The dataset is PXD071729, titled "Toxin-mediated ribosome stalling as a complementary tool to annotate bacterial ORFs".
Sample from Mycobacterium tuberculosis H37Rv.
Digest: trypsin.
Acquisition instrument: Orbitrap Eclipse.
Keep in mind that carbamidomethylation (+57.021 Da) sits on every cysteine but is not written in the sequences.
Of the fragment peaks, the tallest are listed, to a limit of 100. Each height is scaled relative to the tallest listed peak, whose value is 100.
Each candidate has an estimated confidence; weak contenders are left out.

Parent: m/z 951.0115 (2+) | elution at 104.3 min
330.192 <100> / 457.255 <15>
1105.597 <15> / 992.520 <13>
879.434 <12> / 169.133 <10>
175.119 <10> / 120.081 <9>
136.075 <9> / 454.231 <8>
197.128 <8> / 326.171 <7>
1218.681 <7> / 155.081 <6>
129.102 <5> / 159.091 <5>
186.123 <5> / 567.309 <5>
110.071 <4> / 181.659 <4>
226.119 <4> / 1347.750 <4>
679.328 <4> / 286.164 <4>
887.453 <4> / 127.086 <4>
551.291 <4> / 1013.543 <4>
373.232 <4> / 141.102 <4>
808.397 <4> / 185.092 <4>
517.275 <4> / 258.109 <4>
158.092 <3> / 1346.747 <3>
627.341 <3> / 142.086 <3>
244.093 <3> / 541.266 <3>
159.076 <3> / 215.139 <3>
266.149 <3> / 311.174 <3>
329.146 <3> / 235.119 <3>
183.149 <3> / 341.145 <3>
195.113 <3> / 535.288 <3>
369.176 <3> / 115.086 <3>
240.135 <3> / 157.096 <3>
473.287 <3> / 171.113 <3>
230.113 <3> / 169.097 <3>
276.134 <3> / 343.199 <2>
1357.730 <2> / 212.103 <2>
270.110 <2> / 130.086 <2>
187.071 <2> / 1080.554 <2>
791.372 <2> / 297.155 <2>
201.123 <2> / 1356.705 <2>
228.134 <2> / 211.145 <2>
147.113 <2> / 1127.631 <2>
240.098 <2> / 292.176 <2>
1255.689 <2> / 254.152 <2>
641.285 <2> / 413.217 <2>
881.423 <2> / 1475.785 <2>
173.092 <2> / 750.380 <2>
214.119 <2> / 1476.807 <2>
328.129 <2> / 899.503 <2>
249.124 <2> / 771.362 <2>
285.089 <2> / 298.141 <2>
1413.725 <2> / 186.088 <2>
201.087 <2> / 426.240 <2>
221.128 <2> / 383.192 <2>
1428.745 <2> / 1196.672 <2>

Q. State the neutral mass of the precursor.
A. Multiplying (m/z − 1.00728) by 2 gives a neutral mass of 1900.008 Da.

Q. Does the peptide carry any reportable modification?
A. Nope.

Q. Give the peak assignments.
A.
115.09,a2
120.08,F immonium
158.09,y1-NH3
175.12,y1
212.10,b3-H2O
230.11,b3
426.24,b5
551.29,y5
791.37,y7-NH3
808.40,y7
879.43,y8
992.52,y9
1105.60,y10
1218.68,y11
1346.75,y12
1347.75,y12+i
1475.79,y13

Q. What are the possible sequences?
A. AASPVEQIIIAQEFTAGR [99%]

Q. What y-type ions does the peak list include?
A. y1, y5, y7, y8, y9, y10, y11, y12 and y13.

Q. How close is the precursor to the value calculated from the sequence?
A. The m/z calculates to 951.0100, so the error is +1.6 ppm.

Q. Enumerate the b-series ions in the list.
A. b3 and b5.

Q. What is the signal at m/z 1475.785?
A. That peak, m/z 1475.785, is y13: the last 13 residues (EQIIIAQEFTAGR), charge 1+.